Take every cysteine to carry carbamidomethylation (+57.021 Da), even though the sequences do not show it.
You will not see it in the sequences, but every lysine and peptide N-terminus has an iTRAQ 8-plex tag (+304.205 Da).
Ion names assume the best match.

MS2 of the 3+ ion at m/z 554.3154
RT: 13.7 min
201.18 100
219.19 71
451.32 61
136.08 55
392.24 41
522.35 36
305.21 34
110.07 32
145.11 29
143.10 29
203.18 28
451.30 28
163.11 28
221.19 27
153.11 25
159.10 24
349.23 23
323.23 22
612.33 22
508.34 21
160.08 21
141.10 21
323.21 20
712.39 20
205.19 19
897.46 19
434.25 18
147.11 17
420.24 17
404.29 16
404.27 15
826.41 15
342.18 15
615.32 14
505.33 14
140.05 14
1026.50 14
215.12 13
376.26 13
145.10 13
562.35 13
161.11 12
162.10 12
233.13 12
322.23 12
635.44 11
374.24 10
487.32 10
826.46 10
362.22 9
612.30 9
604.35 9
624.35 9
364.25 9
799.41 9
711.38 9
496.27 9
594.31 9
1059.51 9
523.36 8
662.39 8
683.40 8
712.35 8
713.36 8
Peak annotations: 136.08 is imm. Y | 305.21 is intact tag | 364.25 is a1 | 374.24 is y4-17^2+ | 392.24 is b1 | 451.32 is y1 | 505.33 is y2-17 | 522.35 is y2 | 594.31 is b3-18 | 612.33 is b3 | 635.44 is y3 | 826.41 is b5 | 897.46 is b6 | 1026.50 is b7
Proposed sequence: SYGVDAEIAK, probability 99%
Modifications: only the fixed ones; Formula: C60[13C]14H121N17[15N]2O23; Intensity explained: 27%; Measured neutral mass: 1659.924 Da

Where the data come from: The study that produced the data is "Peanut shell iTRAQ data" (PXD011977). Organism of origin: Arachis hypogaea. Digest: trypsin. Instrument: TripleTOF 5600.